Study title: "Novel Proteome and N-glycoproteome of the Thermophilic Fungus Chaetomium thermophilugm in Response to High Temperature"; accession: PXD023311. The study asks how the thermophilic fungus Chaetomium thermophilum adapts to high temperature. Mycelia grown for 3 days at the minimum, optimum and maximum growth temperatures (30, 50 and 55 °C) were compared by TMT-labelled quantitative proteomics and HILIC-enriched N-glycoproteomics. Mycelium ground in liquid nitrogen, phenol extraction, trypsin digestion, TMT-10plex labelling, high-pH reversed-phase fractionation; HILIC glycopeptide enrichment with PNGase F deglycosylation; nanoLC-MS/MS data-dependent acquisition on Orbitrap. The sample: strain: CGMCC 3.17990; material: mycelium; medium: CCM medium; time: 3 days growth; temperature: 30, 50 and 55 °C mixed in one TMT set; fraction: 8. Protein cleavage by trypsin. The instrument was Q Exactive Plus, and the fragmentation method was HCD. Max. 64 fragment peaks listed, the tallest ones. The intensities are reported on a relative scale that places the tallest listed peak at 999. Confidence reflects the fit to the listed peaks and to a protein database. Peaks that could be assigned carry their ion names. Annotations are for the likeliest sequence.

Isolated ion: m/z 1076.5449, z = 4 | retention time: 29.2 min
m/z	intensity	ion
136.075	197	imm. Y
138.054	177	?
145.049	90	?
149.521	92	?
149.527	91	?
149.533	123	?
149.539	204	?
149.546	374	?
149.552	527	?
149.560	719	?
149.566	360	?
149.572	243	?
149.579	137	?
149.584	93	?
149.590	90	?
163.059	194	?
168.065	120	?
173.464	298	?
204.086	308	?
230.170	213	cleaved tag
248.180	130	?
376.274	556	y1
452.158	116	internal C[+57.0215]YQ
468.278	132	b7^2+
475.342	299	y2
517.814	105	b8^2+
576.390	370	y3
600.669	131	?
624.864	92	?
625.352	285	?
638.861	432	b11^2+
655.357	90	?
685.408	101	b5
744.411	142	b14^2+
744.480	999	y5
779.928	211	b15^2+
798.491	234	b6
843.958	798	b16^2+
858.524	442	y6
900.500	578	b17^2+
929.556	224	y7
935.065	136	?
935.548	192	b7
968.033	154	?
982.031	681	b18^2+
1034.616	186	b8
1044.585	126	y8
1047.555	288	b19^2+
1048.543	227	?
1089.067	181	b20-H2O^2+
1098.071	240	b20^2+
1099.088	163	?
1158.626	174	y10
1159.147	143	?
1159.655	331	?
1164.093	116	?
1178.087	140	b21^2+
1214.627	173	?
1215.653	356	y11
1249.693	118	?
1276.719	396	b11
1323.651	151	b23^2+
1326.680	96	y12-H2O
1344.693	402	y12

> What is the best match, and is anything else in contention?
[+229.1629]-AEAIALHVGGQPGGAQLYMTC[+57.0215]YQLTVEGGGN[+0.9840]ANPATVK[+229.1629]
Posterior probability: 95%

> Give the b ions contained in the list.
b5, b6, b7, b8, b11, b14, b15, b16, b17, b18, b19, b20, b21 and b23.

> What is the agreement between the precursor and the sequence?
The deviation from the calculated m/z of 1076.5527 is -7.3 ppm.